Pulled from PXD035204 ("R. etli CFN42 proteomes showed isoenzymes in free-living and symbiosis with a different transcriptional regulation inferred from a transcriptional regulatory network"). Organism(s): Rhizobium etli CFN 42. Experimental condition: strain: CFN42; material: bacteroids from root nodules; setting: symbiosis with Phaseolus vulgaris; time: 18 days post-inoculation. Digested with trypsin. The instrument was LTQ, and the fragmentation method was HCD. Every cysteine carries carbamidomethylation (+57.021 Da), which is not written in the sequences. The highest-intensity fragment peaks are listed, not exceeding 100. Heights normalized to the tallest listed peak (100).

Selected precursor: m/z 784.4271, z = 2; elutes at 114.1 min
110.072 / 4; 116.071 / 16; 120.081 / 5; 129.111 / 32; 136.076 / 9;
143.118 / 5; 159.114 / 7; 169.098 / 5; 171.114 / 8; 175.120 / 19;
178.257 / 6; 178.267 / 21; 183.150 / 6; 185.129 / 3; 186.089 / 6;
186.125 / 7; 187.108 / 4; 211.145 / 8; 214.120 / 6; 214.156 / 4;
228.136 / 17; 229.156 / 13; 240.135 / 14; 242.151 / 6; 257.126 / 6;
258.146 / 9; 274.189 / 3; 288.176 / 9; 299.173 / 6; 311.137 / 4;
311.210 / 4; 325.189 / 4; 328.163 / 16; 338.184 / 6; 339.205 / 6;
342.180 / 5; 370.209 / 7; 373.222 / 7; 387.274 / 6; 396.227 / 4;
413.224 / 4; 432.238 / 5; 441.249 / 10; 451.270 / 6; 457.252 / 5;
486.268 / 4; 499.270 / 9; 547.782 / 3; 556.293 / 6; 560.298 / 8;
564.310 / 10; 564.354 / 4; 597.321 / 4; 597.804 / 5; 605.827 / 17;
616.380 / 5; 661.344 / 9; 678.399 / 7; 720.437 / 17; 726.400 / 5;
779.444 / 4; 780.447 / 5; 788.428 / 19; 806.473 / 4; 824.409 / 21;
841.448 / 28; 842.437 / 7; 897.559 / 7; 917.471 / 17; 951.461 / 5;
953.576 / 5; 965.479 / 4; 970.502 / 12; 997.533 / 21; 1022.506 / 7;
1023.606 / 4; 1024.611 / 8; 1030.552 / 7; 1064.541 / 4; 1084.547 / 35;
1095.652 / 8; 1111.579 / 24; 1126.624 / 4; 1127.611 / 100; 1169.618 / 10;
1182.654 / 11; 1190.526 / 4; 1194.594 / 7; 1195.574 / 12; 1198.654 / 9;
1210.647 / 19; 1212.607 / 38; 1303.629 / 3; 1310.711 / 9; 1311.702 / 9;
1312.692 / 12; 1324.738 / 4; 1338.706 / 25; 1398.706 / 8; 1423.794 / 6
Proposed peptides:
  AAINAPIQ(deam)GSAADVIR 99%
Mods: deamidation on Q8
Molecular formula: C67H114N20O23
Precursor error: +2.0 ppm
Protein match: DNA polymerase I (polA, Q2KDW0)
Measured neutral mass: 1566.840 Da
Order not fixed by the main ion series: A1-I3, G9-D13, V14-I15
Explained peaks: 175.12 y1, 299.17 internal AIN, 370.21 b4, 387.27 y3, 396.23 internal INAP, 441.25 b5, 564.31 y11^2+, 788.43 y8, 917.47 y9, 1030.55 y10, 1127.61 y11, 1198.65 y12, 1312.69 y13